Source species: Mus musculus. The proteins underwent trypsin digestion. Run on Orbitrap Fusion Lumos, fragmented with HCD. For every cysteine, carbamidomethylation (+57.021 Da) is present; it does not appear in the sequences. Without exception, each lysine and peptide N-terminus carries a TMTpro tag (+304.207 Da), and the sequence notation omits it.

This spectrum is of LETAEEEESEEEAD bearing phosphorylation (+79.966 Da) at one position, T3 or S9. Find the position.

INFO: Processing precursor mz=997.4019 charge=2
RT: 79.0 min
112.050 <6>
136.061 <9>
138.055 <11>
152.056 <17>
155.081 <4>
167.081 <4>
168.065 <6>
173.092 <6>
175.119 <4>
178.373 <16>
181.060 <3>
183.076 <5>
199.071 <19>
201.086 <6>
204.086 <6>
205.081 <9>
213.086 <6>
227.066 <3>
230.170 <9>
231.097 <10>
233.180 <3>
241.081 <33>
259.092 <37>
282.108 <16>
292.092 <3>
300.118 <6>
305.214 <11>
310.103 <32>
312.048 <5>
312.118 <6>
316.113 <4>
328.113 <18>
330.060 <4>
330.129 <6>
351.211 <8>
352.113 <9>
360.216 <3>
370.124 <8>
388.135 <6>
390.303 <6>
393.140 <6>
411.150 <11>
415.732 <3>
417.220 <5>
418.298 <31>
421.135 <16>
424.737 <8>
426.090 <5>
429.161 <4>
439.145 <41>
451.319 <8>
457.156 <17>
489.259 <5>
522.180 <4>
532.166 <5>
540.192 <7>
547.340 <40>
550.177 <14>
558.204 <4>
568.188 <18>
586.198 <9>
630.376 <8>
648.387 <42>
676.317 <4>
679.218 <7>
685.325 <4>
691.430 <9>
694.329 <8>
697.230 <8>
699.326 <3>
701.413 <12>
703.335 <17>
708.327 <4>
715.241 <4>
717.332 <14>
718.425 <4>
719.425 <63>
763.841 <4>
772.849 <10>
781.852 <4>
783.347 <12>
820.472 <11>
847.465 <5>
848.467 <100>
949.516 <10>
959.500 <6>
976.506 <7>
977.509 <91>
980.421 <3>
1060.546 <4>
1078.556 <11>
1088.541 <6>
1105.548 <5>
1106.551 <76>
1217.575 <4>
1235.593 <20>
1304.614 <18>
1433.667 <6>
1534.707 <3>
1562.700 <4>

With the modification on S9 there is a fit to b5 at 848.467, b6 at 977.509 and b7 at 1106.551; with it on T3 there is not. Assigned site S9: LETAEEEES[Phospho]EEEAD.

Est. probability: 99%
Fragment ions:
155.08 TA-H2O internal
173.09 TA internal
183.08 AE-H2O internal
201.09 AE internal
205.08 y2
213.09 ET-H2O internal
231.10 ET internal
241.08 EE-H2O internal
259.09 EE internal
305.21 whole tag
312.12 AEE-H2O internal
316.11 y3-H2O
330.13 AEE internal
370.12 EEE-H2O internal
388.14 EEE internal
390.30 a1
418.30 b1
426.09 EES[Phospho] internal
547.34 b2
630.38 b3-H2O
648.39 b3
691.43 a4
701.41 b4-H2O
719.43 b4
820.47 a5
848.47 b5
949.52 a6
959.50 b6-H2O
977.51 b6
1078.56 a7
1088.54 b7-H2O
1106.55 b7
1217.58 b8-H2O
1235.59 b8
1304.61 b9-H3PO4
1433.67 b10-H3PO4
1562.70 b11-H3PO4